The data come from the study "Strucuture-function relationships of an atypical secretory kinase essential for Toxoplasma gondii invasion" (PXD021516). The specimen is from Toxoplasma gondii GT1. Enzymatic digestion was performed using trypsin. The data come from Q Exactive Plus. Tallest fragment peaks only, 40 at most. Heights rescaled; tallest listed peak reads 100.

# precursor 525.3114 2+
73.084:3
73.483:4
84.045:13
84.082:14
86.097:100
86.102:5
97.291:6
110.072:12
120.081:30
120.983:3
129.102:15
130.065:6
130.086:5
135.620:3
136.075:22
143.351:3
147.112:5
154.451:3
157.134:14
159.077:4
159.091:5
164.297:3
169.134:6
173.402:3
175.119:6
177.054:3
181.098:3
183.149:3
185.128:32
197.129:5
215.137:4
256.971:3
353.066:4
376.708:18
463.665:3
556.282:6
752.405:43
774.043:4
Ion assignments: y1 = 175.12, y4 = 556.28, y6 = 752.41, y6++ = 376.71, b2 = 185.13, a2 = 157.13, int(PV-CO) = 169.13, int(PV) = 197.13, imm(L/I) = 86.10, imm(F) = 120.08, imm(Y) = 136.08
Candidate peptides: {"LALPVYFAR": 0.85}
Mods: none; Monoisotopic mass: 1048.6070 Da; Share of listed intensity explained: 66%; Bonds covered: 4 of 8; Measured neutral mass: 1048.608 Da